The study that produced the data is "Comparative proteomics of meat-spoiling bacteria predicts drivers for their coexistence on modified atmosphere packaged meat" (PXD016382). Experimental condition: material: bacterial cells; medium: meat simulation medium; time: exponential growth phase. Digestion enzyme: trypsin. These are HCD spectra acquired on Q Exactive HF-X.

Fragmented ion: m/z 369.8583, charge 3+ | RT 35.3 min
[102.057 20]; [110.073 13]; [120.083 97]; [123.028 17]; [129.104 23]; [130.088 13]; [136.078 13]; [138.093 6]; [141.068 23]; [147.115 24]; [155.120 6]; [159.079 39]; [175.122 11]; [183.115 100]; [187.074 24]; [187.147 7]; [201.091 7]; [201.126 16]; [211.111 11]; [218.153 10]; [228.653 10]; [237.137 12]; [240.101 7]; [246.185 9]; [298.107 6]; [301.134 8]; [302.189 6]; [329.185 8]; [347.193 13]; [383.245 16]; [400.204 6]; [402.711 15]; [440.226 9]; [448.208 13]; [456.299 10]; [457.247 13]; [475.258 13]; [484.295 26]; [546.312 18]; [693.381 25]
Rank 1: EVGEFYHVK (prob. 0.99)
Modified residues: none | Chemical formula: C52H74N12O15 | Precursor error: +12.1 ppm | Intensity explained: 59% | Cleavages seen: 6 of 8 | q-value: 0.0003 | Precursor neutral mass: 1106.553 Da
Assignments:
[102.057 20] (a1); [110.073 13] (immonium H); [120.083 97] (immonium F); [123.028 17] (none); [129.104 23] (y1-H2O); [130.088 13] (y1-NH3); [136.078 13] (immonium Y); [138.093 6] (none); [141.068 23] (none); [147.115 24] (y1); [155.120 6] (none); [159.079 39] (internal-GE-CO); [175.122 11] (none); [183.115 100] (none); [187.074 24] (internal-GE); [187.147 7] (none); [201.091 7] (none); [201.126 16] (a2); [211.111 11] (b2-H2O); [218.153 10] (none); [228.653 10] (none); [237.137 12] (internal-HV); [240.101 7] (none); [246.185 9] (y2); [298.107 6] (none); [301.134 8] (internal-YH); [302.189 6] (none); [329.185 8] (none); [347.193 13] (y5 2+); [383.245 16] (y3); [400.204 6] (internal-YHV); [402.711 15] (y6-H2O 2+); [440.226 9] (y7 2+); [448.208 13] (none); [456.299 10] (none); [457.247 13] (none); [475.258 13] (none); [484.295 26] (none); [546.312 18] (y4); [693.381 25] (y5)